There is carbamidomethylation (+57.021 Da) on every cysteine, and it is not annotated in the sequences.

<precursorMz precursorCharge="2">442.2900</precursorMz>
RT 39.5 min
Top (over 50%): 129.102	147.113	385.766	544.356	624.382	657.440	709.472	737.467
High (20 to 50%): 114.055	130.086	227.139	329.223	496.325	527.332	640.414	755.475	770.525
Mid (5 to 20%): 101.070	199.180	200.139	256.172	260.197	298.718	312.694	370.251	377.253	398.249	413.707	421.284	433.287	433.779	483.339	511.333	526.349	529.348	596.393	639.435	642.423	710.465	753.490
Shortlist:
1. (ac)-ALLRQLK [0.45]
2. (ac)-ALLRQIK [0.45]
These differ only by I and L, which have the same mass.
Assignments (best match): 101.070 = immonium Q | 114.055 = b1 | 129.102 = y1-H2O | 130.086 = y1-NH3 | 147.113 = y1 | 227.139 = b2 | 260.197 = y2 | 312.694 = b5++ | 329.223 = y5++ | 377.253 = y6-NH3++ | 385.766 = y6++ | 398.249 = internal LRQ | 433.287 = prec-H2O++ | 433.779 = prec-NH3++ | 496.325 = b4 | 511.333 = internal LLRQ | 526.349 = y4-H2O | 527.332 = y4-NH3 | 544.356 = y4 | 624.382 = b5 | 640.414 = y5-NH3 | 657.440 = y5 | 709.472 = a6 | 737.467 = b6 | 753.490 = y6-NH3 | 770.525 = y6

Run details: Conditions of this sample: run type: standard; material: synthetic tryptic peptide pool. Measured on Orbitrap Fusion ETD (HCD). Sample: chemically synthesised peptides.